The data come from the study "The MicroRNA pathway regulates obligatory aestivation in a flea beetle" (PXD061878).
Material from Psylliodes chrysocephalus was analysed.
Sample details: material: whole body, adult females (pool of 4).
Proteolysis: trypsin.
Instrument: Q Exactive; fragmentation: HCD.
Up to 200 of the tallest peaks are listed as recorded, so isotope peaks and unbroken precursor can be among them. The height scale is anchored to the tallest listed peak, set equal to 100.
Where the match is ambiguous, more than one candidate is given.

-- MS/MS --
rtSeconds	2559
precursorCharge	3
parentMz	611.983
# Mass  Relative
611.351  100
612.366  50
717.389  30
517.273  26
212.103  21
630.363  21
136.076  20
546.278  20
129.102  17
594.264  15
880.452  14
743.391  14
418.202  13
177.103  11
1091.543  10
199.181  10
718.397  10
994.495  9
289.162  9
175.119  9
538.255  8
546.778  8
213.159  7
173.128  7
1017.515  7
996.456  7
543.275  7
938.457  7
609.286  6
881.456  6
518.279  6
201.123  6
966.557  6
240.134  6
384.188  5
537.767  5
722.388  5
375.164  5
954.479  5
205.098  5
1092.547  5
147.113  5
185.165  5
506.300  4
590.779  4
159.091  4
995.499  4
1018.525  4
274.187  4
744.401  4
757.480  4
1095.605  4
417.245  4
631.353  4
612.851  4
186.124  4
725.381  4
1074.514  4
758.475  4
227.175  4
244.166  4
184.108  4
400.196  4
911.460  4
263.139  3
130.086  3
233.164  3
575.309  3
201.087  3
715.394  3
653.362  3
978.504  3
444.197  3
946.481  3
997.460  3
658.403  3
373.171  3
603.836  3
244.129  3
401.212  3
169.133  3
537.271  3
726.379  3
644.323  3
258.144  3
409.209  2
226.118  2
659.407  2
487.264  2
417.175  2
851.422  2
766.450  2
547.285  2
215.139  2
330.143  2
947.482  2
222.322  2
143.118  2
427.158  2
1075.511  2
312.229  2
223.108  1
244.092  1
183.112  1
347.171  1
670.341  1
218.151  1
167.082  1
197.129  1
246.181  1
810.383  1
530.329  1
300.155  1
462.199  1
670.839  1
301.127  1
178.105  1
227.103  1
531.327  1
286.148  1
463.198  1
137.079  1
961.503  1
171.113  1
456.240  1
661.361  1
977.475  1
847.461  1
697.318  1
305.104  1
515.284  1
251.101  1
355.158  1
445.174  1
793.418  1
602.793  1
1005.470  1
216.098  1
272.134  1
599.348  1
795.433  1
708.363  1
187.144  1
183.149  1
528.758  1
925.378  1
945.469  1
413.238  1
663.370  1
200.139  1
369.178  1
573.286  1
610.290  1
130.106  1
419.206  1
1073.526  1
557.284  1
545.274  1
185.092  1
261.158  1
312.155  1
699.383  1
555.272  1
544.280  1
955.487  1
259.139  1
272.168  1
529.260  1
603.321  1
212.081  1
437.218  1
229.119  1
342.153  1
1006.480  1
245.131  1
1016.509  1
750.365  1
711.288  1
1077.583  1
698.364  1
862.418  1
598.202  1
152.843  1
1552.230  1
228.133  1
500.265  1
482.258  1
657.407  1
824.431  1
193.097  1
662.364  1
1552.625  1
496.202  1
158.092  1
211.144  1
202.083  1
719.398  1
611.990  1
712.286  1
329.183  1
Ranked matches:
#1 DKEAVSIPNYSLVENR	0.99
PTMs: none
Chemical formula: C79H128N22O28
Calculated monoisotopic mass: 1832.9268 Da
Share of listed intensity explained: 45%
Bonds covered: 12 of 15
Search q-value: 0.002
From protein: Troponin I (PSYICH_LOCUS2233, A0A9P0G3I4)
Location: 333-348
Organism: Psylliodes chrysocephalus
Specificity: one end was not made by the enzyme
Labelled peaks: 136.076 is Imm-Y | 137.079 is Imm-Y isotope | 143.118 is AV-CO internal | 158.092 is y1-NH3 | 171.113 is AV internal | 173.128 is SI-CO internal | 175.119 is y1 | 183.112 is SI-H2O internal | 183.149 is IP-CO internal | 184.108 is PN-CO internal | 185.165 is LV-CO internal | 201.087 is EA internal | 201.123 is SI internal | 211.144 is IP internal | 212.103 is PN internal | 213.159 is LV internal | 216.098 is EN-CO internal | 223.108 is YS-CO internal | 226.118 is b2-H2O | 227.103 is b2-NH3 | 229.119 is VE internal | 240.134 is KE-H2O internal | 244.092 is EN internal | 244.129 is b2 | 245.131 is b2 isotope | 251.101 is YS internal | 258.144 is KE internal | 259.139 is y4++ | 263.139 is b5-H2O++ | 272.134 is y2-NH3 | 289.162 is y2 | 300.155 is EAV internal | 329.183 is KEA internal | 355.158 is b3-H2O | 373.171 is b3 | 375.164 is PNY internal | 400.196 is y3-H2O | 418.202 is y3 | 419.206 is y3 isotope | 462.199 is PNYS internal | 515.284 is a5 | 517.273 is y4 | 518.279 is y4 isotope | 537.271 is y9-H2O++ | 537.767 is y9-NH3++ | 543.275 is b5 | 544.280 is b5 isotope | 546.278 is y9++ | 546.778 is y9++ isotope | 547.285 is y9++ 2nd isotope | 602.793 is b11++ | 630.363 is y5 | 699.383 is y6-H2O | 715.394 is a7 | 717.389 is y6 | 718.397 is y6 isotope | 719.398 is y6 2nd isotope | 722.388 is y13-H2O++ | 725.381 is b7-H2O | 726.379 is b7-H2O isotope | 743.391 is b7 | 744.401 is b7 isotope | 880.452 is y7 | 881.456 is y7 isotope | 977.475 is y8-NH3 | 994.495 is y8 | 995.499 is y8 isotope | 1074.514 is y9-NH3 | 1075.511 is y9-NH3 isotope | 1091.543 is y9 | 1092.547 is y9 isotope